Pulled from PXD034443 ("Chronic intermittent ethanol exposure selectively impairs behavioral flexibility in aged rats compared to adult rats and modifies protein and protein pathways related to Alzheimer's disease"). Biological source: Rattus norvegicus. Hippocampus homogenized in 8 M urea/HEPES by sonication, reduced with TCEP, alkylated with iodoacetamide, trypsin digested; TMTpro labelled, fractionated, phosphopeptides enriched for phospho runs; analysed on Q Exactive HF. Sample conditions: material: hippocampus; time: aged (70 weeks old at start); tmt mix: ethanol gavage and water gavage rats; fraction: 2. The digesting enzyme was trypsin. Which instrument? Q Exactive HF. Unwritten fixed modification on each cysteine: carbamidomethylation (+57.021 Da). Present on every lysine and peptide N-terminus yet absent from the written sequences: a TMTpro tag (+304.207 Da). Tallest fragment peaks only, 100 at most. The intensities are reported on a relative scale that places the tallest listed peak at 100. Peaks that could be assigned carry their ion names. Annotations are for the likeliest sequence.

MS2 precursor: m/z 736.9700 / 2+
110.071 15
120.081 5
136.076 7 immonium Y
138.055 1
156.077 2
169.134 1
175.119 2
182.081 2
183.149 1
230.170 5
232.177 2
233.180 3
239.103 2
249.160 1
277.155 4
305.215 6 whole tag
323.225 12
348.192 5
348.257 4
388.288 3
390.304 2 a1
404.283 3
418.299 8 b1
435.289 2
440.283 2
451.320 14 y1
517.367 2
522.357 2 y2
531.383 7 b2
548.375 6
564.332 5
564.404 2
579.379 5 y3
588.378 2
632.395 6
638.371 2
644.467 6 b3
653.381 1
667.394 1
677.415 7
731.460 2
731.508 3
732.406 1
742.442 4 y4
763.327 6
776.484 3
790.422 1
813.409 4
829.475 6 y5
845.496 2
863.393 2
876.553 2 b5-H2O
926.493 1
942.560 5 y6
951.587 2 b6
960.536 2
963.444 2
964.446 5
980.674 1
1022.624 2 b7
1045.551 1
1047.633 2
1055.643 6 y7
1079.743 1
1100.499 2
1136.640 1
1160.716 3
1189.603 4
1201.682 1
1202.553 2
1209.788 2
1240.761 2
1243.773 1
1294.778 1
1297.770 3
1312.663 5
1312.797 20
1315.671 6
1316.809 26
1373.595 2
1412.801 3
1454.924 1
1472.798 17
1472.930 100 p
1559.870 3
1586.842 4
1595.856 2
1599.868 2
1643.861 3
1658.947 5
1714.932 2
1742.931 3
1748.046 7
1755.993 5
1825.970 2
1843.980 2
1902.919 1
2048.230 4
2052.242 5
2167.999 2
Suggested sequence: LLLSYGAK 99%
Mods: only the fixed ones
Formula: C57[13C]14H119N11[15N]4O17
Monoisotopic mass: 1471.9259 Da
Error: -0.3 ppm
Backbone bonds with an ion: 7 of 7
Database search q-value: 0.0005
Source protein: Ankyrin repeat and SOCS box-containing 13 (Asb13, A0ABK0LXJ7)